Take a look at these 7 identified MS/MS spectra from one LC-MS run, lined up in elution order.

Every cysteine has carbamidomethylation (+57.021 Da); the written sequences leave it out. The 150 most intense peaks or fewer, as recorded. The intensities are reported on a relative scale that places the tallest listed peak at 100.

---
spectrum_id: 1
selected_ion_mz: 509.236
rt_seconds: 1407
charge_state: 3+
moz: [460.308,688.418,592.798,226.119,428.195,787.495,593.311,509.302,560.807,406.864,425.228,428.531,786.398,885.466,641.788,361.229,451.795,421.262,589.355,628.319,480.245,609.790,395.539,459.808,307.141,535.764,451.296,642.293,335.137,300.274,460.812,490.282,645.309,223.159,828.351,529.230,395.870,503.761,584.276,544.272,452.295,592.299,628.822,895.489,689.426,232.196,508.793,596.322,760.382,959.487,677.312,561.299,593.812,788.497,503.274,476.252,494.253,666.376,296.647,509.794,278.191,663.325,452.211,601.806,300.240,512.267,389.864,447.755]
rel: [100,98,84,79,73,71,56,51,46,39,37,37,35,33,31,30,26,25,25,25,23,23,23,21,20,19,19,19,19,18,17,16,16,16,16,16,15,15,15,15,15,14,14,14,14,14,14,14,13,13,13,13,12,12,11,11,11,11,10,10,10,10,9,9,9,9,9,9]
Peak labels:
425.23 → y3
828.35 → y6
529.23 → y8^2
641.79 → y10^2
428.20 → y10^3
677.31 → y11^2
361.23 → y3-CH4SO
494.25 → y4-H3PO4
593.31 → y5-H3PO4
959.49 → y8-H3PO4
480.25 → y8-H3PO4^2
544.27 → y9-H3PO4^2
592.80 → y10-H3PO4^2
609.79 → y10-CH4SO^2
628.32 → y11-H3PO4^2
645.31 → y11-CH4SO^2
226.12 → b3-H2O
452.21 → b5-NH3
428.53 → y10^3 iso1
628.82 → y11-H3PO4^2 iso1
642.29 → y10^2 iso1
Proposed peptide: ATAPQTQHVS[Phospho]PM[Oxidation]R[Label:13C(6)] - secure, 99%
Calculated monoisotopic mass: 1524.6852 Da
Protein match: Elongation factor 1-delta (EEF1D, P29692)
Order not fixed by the main ion series: A1-T2, P4-Q5, T6-Q7, H8-S10, P11-R13

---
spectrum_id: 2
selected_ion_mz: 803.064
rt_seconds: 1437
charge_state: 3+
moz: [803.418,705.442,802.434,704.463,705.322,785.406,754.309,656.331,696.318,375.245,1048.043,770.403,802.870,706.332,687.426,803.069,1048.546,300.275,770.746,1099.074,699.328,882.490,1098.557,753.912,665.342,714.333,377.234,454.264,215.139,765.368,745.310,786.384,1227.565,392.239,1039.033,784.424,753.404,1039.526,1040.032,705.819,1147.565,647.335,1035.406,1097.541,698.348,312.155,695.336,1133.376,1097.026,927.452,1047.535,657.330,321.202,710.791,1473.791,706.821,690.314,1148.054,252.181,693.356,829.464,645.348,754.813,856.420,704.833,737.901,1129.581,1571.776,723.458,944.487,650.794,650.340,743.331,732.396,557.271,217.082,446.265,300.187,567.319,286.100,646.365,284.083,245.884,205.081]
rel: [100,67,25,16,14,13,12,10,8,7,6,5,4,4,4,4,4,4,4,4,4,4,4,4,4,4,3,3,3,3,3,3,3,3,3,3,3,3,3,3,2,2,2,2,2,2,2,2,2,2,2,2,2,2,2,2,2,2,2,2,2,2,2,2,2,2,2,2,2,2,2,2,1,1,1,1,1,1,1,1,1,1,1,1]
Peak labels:
377.23 → y3
743.33 → y6
856.42 → y7
927.45 → y8
1227.57 → y11
1571.78 → y14
786.38 → y14^2
1097.03 → y20^2
1147.57 → y21^2
765.37 → y21^3
215.14 → b2
446.27 → y4-H3PO4
645.35 → y6-H3PO4
829.46 → y8-H3PO4
944.49 → y9-H3PO4
1129.58 → y11-H3PO4
1473.79 → y14-H3PO4
882.49 → y17-H3PO4^2
1048.04 → y20-H3PO4^2
1098.56 → y21-H3PO4^2
312.16 → b3-H2O
770.40 → p-H3PO4^3
803.07 → p^3
1048.55 → y20-H3PO4^2 iso1
Proposed peptide: ITDSEASK[Label:2H(4)]PK[Label:2H(4)]DGQDAIAQS[Phospho]PEK[Label:2H(4)] - probable, 90%
Calculated monoisotopic mass: 2406.1705 Da
Protein match: SAFB-like transcription modulator (SLTM, Q9NWH9)
Order not fixed by the main ion series: D3-K8, P9-D11, G12-D14, A17-S19, P20-K22

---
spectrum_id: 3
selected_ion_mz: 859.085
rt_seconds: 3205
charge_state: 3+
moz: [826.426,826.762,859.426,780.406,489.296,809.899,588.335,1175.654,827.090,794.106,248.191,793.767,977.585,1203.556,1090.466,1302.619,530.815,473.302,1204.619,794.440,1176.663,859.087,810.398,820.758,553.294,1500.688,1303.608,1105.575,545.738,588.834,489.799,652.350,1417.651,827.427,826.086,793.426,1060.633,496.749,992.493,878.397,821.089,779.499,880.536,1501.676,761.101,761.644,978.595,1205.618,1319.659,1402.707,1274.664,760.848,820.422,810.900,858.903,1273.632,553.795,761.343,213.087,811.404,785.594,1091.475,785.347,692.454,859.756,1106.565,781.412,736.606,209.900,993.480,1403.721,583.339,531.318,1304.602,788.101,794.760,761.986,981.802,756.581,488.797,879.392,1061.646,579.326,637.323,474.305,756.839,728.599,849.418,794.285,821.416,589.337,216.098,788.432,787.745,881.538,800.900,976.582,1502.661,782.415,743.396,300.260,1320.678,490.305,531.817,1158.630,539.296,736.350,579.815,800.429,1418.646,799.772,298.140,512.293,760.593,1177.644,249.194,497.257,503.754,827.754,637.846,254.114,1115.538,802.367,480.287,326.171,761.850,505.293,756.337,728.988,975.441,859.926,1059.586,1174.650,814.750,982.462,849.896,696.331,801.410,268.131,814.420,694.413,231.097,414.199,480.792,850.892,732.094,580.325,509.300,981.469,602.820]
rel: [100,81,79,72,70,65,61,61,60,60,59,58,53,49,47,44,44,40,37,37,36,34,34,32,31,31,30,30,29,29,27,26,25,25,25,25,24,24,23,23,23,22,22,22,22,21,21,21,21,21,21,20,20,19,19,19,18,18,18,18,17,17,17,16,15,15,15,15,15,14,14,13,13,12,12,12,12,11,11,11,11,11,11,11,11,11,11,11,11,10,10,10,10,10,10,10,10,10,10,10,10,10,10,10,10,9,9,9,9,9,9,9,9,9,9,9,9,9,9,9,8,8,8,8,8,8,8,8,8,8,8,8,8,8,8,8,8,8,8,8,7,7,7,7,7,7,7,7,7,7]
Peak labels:
248.19 → y2
473.30 → y4
692.45 → y6
779.50 → y7
880.54 → y8
977.59 → y9
489.30 → y9^2
1273.63 → y11
637.32 → y11^2
743.40 → y13^2
800.90 → y14^2
512.29 → b4
583.34 → b5
878.40 → b7
975.44 → b8
1090.47 → b9
545.74 → b9^2
1203.56 → b10
1302.62 → b11
1417.65 → b12
480.29 → y9-H2O^2
1060.63 → y10-H3PO4
530.82 → y10-H3PO4^2
1175.65 → y11-H3PO4
588.34 → y11-H3PO4^2
694.41 → y13-H3PO4^2
652.35 → b6-H3PO4
780.41 → b7-H3PO4
992.49 → b9-H3PO4
496.75 → b9-H3PO4^2
1105.58 → b10-H3PO4
553.29 → b10-H3PO4^2
602.82 → b11-H3PO4^2
1319.66 → b12-H3PO4
1500.69 → b13-H3PO4
849.90 → b15-H3PO4^2
1115.54 → b20-H3PO4^2
826.43 → p-H3PO4^3
859.09 → p^3
213.09 → int(PD)
326.17 → int(PDL)
505.29 → int(PTSSK[Label:2H(4)])
249.19 → y2 iso1
474.31 → y4 iso1
480.79 → y9-H2O^2 iso1
489.80 → y9^2 iso1
490.31 → y9^2 iso2
531.32 → y10-H3PO4^2 iso1
531.82 → y10-H3PO4^2 iso2
553.80 → b10-H3PO4^2 iso1
588.83 → y11-H3PO4^2 iso1
589.34 → y11-H3PO4^2 iso2
781.41 → b7-H3PO4 iso1
782.42 → b7-H3PO4 iso2
826.76 → p-H3PO4^3 iso1
827.09 → p-H3PO4^3 iso2
827.43 → p-H3PO4^3 iso3
859.43 → p^3 iso1
859.76 → p^3 iso2
881.54 → y8 iso1
978.60 → y9 iso1
1091.48 → b9 iso1
1176.66 → y11-H3PO4 iso1
1418.65 → b12 iso1
Proposed peptide: VSYR[Label:13C(6)]AS[Phospho]QPDLVDT[Phospho]PTSSK[Label:2H(4)]PQPK[Label:2H(4)] - secure, 99%
Calculated monoisotopic mass: 2574.2315 Da
Protein match: Proliferation marker protein Ki-67 (MKI67, P46013)
Order not fixed by the main ion series: V1-R4, S6-Q7, S17-K18, P19-Q20, P21-K22

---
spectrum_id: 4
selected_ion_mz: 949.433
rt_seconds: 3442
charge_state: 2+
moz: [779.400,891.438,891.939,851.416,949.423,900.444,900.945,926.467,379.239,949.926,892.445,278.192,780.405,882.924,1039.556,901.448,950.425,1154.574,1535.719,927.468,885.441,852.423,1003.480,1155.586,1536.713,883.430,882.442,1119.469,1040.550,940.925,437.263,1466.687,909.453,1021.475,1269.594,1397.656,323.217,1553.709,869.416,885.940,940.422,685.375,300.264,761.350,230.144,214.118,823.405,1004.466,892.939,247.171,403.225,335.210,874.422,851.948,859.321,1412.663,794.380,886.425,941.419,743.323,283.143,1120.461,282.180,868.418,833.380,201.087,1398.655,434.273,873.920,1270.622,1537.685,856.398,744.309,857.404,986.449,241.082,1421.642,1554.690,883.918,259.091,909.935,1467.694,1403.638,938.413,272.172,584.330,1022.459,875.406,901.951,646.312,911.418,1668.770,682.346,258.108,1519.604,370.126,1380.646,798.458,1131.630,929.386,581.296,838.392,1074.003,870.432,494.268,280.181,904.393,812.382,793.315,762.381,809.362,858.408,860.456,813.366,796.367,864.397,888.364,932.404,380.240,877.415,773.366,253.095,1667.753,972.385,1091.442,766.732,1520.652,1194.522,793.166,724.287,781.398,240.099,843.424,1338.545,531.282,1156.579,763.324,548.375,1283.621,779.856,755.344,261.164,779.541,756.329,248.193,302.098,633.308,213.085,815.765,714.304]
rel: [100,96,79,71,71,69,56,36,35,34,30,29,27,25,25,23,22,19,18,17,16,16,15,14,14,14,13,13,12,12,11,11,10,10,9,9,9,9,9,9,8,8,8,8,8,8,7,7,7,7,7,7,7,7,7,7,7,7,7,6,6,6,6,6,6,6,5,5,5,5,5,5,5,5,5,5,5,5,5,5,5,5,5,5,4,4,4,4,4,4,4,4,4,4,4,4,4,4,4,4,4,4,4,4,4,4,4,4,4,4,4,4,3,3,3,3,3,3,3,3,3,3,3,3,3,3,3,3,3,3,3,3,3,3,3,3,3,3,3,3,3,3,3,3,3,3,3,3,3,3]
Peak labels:
278.19 → y2
379.24 → y3
494.27 → y4
581.30 → y5
682.35 → y6
779.40 → y7
926.47 → y8
1039.56 → y9
1154.57 → y10
1269.59 → y11
1397.66 → y12
247.17 → b2
859.32 → b7
972.39 → b8
1119.47 → b9
1519.60 → b13
261.16 → y2-NH3
762.38 → y7-NH3
909.45 → y8-NH3
1380.65 → y12-NH3
1466.69 → y13-H3PO4
1553.71 → y14-H3PO4
1667.75 → y15-H3PO4
230.14 → b2-NH3
403.23 → b4-H3PO4
531.28 → b5-H3PO4
646.31 → b6-H3PO4
761.35 → b7-H3PO4
874.42 → b8-H3PO4
1021.48 → b9-H3PO4
1421.64 → b13-H3PO4
900.44 → p-H3PO4^2
940.42 → p-H2O^2
940.93 → p-NH3^2
380.24 → y3 iso1
780.41 → y7 iso1
900.95 → p-H3PO4^2 iso1
901.45 → p-H3PO4^2 iso2
901.95 → p-H3PO4^2 iso3
927.47 → y8 iso1
941.42 → p-NH3^2 iso1
1155.59 → y10 iso1
1156.58 → y10 iso2
1398.66 → y12 iso1
1467.69 → y13-H3PO4 iso1
1668.77 → y15-H3PO4 iso1
Proposed peptide: K[Label:2H(4)]NSS[Phospho]QDDLFPTSDTPR[Label:13C(6)] - probable, 90% or K[Label:2H(4)]NS[Phospho]SQDDLFPTSDTPR[Label:13C(6)] - outside chance, 5%
The fragments leave the site open.
Calculated monoisotopic mass: 1896.8500 Da
Protein match: RNA polymerase II-associated protein 3 (RPAP3, Q9H6T3)
Order not fixed by the main ion series: K1-N2, S3-S4, P15-R16

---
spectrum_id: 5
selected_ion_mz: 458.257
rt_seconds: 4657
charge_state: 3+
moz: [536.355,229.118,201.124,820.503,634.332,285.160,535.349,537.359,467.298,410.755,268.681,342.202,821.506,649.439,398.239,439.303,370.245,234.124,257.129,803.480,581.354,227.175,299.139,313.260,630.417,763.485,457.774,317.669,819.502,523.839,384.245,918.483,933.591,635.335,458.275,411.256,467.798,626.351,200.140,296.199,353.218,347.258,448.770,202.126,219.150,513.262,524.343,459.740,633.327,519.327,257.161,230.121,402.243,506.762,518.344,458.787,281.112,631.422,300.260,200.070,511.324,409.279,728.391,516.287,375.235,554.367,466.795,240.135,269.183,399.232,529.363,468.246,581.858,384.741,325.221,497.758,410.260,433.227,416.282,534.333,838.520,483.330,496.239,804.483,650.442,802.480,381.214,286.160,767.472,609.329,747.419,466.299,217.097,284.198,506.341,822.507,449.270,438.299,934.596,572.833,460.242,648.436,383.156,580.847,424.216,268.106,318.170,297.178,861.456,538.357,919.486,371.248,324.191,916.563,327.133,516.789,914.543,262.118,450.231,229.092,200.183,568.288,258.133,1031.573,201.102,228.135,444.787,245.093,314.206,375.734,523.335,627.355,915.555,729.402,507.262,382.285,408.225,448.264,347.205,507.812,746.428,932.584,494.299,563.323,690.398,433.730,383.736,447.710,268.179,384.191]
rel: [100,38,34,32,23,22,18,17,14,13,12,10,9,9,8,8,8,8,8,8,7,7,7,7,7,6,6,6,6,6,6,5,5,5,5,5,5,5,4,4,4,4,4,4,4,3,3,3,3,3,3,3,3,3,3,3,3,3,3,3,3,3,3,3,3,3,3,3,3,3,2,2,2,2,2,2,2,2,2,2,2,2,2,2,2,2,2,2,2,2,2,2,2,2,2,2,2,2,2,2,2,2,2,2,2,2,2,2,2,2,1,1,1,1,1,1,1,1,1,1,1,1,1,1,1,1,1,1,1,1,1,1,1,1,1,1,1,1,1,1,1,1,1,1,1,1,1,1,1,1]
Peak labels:
313.26 → y2
634.33 → y5
317.67 → y5^2
747.42 → y6
861.46 → y7
918.48 → y8
1031.57 → y9
516.29 → y9^2
572.83 → y10^2
229.12 → b2
342.20 → b3
626.35 → b6
382.29 → y3-H3PO4
439.30 → y4-H3PO4
536.36 → y5-H3PO4
268.68 → y5-H3PO4^2
649.44 → y6-H3PO4
325.22 → y6-H3PO4^2
763.49 → y7-H3PO4
820.50 → y8-H3PO4
410.76 → y8-H3PO4^2
933.59 → y9-H3PO4
467.30 → y9-H3PO4^2
523.84 → y10-H3PO4^2
581.35 → y11-H3PO4^2
324.19 → b3-H2O
494.30 → b5-H2O
609.33 → b6-NH3
201.12 → a2
314.21 → a3
200.14 → int(NL-CO)
227.18 → int(LL)
228.14 → int(NL)
284.20 → int(LLG)
398.24 → int(LLGN)
202.13 → a2 iso1
230.12 → b2 iso1
269.18 → y5-H3PO4^2 iso1
318.17 → y5^2 iso1
411.26 → y8-H3PO4^2 iso1
467.80 → y9-H3PO4^2 iso1
516.79 → y9^2 iso1
524.34 → y10-H3PO4^2 iso1
537.36 → y5-H3PO4 iso1
581.86 → y11-H3PO4^2 iso1
627.36 → b6 iso1
635.34 → y5 iso1
650.44 → y6-H3PO4 iso1
821.51 → y8-H3PO4 iso1
822.51 → y8-H3PO4 iso2
919.49 → y8 iso1
934.60 → y9-H3PO4 iso1
Proposed peptide: LDLLGNLPGS[Phospho]K[Label:2H(4)]R[Label:13C(6)] - secure, 99%
Calculated monoisotopic mass: 1371.7521 Da
Protein match: Proliferation marker protein Ki-67 (MKI67, P46013)
Order not fixed by the main ion series: L1-D2, P8-S10, K11-R12

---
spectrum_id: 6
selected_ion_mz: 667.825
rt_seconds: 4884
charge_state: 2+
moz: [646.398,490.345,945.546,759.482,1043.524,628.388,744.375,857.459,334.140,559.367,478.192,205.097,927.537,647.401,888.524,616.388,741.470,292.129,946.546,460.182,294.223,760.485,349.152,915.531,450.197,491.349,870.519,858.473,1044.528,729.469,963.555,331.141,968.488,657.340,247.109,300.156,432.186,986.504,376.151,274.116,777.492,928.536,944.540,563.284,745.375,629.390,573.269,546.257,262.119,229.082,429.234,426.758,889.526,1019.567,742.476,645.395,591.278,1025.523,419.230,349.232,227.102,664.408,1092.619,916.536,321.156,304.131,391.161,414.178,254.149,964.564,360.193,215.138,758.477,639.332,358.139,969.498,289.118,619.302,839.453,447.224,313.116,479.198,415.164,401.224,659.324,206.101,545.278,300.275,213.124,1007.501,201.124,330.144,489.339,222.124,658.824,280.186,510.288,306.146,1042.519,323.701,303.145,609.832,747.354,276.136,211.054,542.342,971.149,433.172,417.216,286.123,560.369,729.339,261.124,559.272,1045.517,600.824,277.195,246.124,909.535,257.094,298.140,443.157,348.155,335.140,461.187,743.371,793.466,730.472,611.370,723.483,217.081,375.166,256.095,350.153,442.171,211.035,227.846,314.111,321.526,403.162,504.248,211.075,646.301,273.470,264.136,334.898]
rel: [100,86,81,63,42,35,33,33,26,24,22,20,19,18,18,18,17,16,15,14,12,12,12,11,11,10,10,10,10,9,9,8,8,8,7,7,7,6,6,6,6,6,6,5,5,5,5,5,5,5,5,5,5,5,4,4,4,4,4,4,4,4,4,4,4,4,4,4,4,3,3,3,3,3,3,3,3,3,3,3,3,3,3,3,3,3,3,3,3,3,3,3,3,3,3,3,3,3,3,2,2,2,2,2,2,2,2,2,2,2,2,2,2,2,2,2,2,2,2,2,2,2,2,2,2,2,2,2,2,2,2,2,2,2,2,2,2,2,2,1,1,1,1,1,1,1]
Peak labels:
294.22 → y2
490.35 → y4
657.34 → y5
744.38 → y6
857.46 → y7
429.23 → y7^2
986.50 → y8
1043.52 → y9
292.13 → b3
349.15 → b4
478.19 → b5
591.28 → b6
277.20 → y2-NH3
559.37 → y5-H3PO4
639.33 → y5-H2O
646.40 → y6-H3PO4
323.70 → y6-H3PO4^2
759.48 → y7-H3PO4
839.45 → y7-H2O
888.52 → y8-H3PO4
968.49 → y8-H2O
945.55 → y9-H3PO4
1025.52 → y9-H2O
1092.62 → y10-H3PO4
274.12 → b3-H2O
331.14 → b4-H2O
460.18 → b5-H2O
573.27 → b6-H2O
264.14 → a3
321.16 → a4
450.20 → a5
563.28 → a6
658.82 → p-H2O^2
201.12 → int(IS)
205.10 → int(GF)
262.12 → int(GFG)
300.16 → int(GEI)
334.14 → int(FGE)
391.16 → int(GFGE)
447.22 → int(FGEI)
206.10 → int(GF) iso1
350.15 → b4 iso1
461.19 → b5-H2O iso1
479.20 → b5 iso1
491.35 → y4 iso1
560.37 → y5-H3PO4 iso1
647.40 → y6-H3PO4 iso1
659.32 → p-H2O^2 iso1
745.38 → y6 iso1
760.49 → y7-H3PO4 iso1
889.53 → y8-H3PO4 iso1
946.55 → y9-H3PO4 iso1
969.50 → y8-H2O iso1
1044.53 → y9 iso1
Proposed peptide: SGFGEISS[Phospho]PVIR[Label:13C(6)] - secure, 99%
Calculated monoisotopic mass: 1333.6375 Da
Protein match: Nuclear pore complex protein Nup107 (NUP107, P57740)
Order not fixed by the main ion series: S1-F3, P9-V10, I11-R12

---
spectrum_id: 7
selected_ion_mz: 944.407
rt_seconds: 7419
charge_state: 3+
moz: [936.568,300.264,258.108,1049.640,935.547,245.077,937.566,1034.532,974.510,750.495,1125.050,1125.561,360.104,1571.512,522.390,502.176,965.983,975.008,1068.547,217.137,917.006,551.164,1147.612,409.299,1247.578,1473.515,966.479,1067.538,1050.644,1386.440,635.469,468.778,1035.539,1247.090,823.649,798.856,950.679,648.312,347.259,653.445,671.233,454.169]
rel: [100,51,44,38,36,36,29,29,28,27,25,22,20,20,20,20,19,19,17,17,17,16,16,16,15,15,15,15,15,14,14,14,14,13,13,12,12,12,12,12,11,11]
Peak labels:
1034.53 → y9
1147.61 → y10
258.11 → b3
502.18 → b5
1571.51 → b13
409.30 → y4-H3PO4
635.47 → y6-H3PO4
750.50 → y7-H3PO4
468.78 → y9-H3PO4^2
1049.64 → y10-H3PO4
965.98 → y17-H3PO4^2
1473.52 → b13-H3PO4
245.08 → int(DE)
360.10 → int(DED)
966.48 → y17-H3PO4^2 iso1
1035.54 → y9 iso1
1050.64 → y10-H3PO4 iso1
Proposed peptide: AADEDWDS[Phospho]ELEDDLLGEDLLS[Phospho]GK[Label:2H(4)]K[Label:2H(4)] - probable, 90%
Calculated monoisotopic mass: 2830.1962 Da
Protein match: RNA-binding protein 33 (RBM33, Q96EV2)
Order not fixed by the main ion series: A1-D3, E4-D5, W6-D13, G16-K24

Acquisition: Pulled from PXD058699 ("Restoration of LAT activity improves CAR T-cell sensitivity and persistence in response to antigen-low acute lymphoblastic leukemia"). The sample was obtained from Homo sapiens. Sample details: strain: Jurkat (CD22BBz CAR clone) co-incubated with NALM6; material: cells; time: 15 min co-incubation; extract: phosphopeptides (TiO2 and Fe-NTA enrichment); fraction: high pH fraction 5. The digest was prepared with trypsin. Fragmentation was carried out by HCD, with Q Exactive HF-X as the instrument.